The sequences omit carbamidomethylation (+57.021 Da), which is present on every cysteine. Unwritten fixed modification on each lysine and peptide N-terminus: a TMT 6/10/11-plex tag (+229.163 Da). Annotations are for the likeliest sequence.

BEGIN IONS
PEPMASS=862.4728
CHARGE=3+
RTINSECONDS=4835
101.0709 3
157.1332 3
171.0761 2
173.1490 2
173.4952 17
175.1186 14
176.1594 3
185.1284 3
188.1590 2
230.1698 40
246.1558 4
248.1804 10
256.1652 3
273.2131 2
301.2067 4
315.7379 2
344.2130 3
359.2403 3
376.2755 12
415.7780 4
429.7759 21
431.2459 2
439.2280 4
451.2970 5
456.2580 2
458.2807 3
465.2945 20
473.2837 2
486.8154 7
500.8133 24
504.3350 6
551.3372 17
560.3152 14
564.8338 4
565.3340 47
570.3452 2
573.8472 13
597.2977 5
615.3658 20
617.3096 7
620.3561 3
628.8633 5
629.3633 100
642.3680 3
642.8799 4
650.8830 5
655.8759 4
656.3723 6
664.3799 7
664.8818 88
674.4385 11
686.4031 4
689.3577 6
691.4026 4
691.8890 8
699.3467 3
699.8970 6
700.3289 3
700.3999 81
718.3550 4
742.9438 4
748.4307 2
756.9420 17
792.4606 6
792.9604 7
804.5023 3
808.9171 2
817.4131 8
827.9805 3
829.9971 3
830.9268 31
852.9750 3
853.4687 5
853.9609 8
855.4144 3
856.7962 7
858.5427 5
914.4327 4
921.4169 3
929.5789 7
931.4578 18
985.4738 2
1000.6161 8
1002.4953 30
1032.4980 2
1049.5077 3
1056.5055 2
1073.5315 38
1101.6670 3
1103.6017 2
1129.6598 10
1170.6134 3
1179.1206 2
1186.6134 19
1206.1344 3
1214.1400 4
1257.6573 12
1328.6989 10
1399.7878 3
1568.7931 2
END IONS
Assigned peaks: 175.1186 is y1 | 246.1558 is y2 | 359.2403 is y3 | 473.2837 is y4 | 560.3152 is y5 | 689.3577 is y6 | 817.4131 is y7 | 931.4578 is y8 | 1002.4953 is y9 | 1073.5315 is y10 | 1186.6134 is y11 | 1257.6573 is y12 | 1328.6989 is y13 | 301.2067 is b1 | 858.5427 is b4 | 429.7759 is b4^2 | 929.5789 is b5 | 465.2945 is b5^2 | 1000.6161 is b6 | 500.8133 is b6^2 | 1129.6598 is b7 | 565.3340 is b7^2 | 629.3633 is b8^2 | 664.8818 is b9^2 | 1399.7878 is b10 | 700.3999 is b10^2 | 756.9420 is b11^2 | 792.4606 is b12^2 | 827.9805 is b13^2 | 456.2580 is y4-17 | 914.4327 is y8-17 | 985.4738 is y9-17 | 1056.5055 is y10-17 | 620.3561 is b8-18^2 | 655.8759 is b9-18^2 | 656.3723 is b9-17^2 | 691.8890 is b10-17^2 | 748.4307 is b11-17^2 | 273.2131 is a1 | 1101.6670 is a7 | 856.7962 is parent-17^3 | 157.1332 is internal AL-28 | 185.1284 is internal AL | 256.1652 is internal AAL | 101.0709 is Q immonium | 230.1698 is whole tag | 792.9604 is b12^2 M+1
First choice: AKAEAAEQAALAANQESNIAR - almost certain, 99%
PTMs: only the fixed ones; Elemental formula: C103[13C]8H187N31[15N]2O37; Calculated mass: 2584.3975 Da; Observed mass: 2584.397 Da; Residues the ladder does not order: K2-E4

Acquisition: Sample origin: Sus scrofa domesticus. Recorded for this sample: strain: Large White; material: myocardial tissue. Proteins were cut into peptides with trypsin. Acquisition details: instrument Orbitrap Fusion, fragmentation HCD.